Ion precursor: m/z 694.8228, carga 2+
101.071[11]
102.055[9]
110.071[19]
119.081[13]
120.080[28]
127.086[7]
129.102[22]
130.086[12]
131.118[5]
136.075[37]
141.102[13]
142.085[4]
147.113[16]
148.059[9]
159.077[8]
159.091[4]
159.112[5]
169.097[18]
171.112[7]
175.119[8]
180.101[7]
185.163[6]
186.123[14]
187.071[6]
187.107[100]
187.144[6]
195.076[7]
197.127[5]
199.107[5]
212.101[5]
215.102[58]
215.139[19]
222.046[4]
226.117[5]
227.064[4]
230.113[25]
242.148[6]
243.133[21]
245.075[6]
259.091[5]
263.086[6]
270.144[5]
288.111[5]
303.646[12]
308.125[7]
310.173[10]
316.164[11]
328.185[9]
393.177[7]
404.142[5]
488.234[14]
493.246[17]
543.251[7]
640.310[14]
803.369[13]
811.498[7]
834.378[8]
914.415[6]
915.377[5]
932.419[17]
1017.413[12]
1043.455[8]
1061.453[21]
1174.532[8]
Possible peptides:
1. DVIEEYFK(+58.01)C(+57.02)K: 75%
Ions assigned:
y1+ 147.113
y3+ 493.246
y4+ 640.310
y5+ 803.369
y6+ 932.419
y7+ 1061.453
y8+ 1174.532
b2+ 215.102
b3+ 328.185
y1-H2O+ 129.102
y1-NH3+ 130.086
y6-H2O+ 914.415
y6-NH3+ 915.377
y7-H2O+ 1043.455
b3-H2O+ 310.173
a2+ 187.107
internal IE-CO 215.139
internal IE 243.133
internal EE 259.091
imm. E 102.055
imm. F 120.080
imm. Y 136.075

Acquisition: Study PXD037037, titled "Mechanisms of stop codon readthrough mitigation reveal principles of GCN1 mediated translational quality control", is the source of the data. Species in the dataset: Caenorhabditis elegans and Homo sapiens. Protein cleavage by trypsin. Peptides were fragmented with HCD and the spectra were recorded on Q Exactive HF.